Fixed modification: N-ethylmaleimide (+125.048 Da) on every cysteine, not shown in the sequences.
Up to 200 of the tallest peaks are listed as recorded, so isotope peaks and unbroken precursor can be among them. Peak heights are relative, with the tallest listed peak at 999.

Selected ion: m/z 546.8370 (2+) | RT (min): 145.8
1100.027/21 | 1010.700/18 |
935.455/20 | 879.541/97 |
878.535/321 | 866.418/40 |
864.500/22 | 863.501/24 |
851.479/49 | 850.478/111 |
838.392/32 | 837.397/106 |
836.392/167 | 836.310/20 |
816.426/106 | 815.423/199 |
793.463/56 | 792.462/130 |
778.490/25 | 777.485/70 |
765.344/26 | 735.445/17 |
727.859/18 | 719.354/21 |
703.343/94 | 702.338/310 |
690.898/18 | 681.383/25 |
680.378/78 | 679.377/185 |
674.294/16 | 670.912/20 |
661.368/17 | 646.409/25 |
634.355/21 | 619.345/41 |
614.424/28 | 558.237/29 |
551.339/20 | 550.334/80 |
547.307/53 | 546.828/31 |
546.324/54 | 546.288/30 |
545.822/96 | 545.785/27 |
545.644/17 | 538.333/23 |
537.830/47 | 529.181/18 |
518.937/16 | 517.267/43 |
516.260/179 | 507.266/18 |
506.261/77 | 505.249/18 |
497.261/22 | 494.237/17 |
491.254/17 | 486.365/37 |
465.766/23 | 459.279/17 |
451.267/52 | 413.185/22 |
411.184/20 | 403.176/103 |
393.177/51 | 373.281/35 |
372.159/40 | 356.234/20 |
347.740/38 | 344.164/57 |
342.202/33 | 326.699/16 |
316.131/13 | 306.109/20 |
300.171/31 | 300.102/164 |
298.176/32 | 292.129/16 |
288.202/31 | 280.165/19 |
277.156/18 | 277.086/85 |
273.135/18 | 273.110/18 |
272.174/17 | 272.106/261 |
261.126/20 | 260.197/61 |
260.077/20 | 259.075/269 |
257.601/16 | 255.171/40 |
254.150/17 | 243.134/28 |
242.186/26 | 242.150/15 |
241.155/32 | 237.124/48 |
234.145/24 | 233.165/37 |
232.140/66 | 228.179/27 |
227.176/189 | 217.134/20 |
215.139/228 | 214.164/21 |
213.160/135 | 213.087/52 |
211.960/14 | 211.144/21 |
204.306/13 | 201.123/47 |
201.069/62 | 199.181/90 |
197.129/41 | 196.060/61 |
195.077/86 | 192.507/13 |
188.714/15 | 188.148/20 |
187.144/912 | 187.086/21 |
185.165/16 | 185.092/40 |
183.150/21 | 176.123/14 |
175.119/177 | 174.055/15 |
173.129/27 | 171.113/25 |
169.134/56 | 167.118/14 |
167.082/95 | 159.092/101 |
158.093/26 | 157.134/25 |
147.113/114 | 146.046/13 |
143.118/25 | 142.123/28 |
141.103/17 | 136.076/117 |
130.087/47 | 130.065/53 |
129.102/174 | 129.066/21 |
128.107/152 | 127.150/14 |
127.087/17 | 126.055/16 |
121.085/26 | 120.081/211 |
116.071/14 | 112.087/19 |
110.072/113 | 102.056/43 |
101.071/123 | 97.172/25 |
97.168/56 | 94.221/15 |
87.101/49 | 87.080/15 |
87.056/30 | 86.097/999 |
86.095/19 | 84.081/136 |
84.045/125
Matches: {"TITYQLILK": "very high"}
Mods: none
Bond coverage: 7 of 8
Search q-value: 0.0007
Species: Drosophila melanogaster
Measured neutral mass: 1091.659 Da
Order not shown by the fragments: T1-I2
Peak annotations: {"147.113": "y1", "260.197": "y2", "373.281": "y3", "486.365": "y4", "614.424": "y5", "777.485": "y6", "878.535": "y7", "215.139": "b2", "129.102": "y1-H2O", "130.087": "y1-NH3", "242.186": "y2-H2O", "197.129": "b2-H2O", "298.176": "b3-H2O", "187.144": "a2", "537.830": "precursor-H2O^2", "393.177": "int(TYQ)", "506.261": "int(ITYQ)", "84.045": "immonium Q-NH3", "84.081": "immonium K-NH3", "86.097": "immonium L/I", "101.071": "immonium Q", "136.076": "immonium Y", "87.101": "immonium L/I+i", "188.148": "a2+i", "507.266": "int(ITYQ)+i", "538.333": "precursor-H2O^2+i", "778.490": "y6+i", "879.541": "y7+i"}

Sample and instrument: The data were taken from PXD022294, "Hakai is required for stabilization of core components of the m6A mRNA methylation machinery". Biological source: Drosophila melanogaster. Cleaved with trypsin. Instrument used: Q Exactive Plus. Fragmentation used: HCD.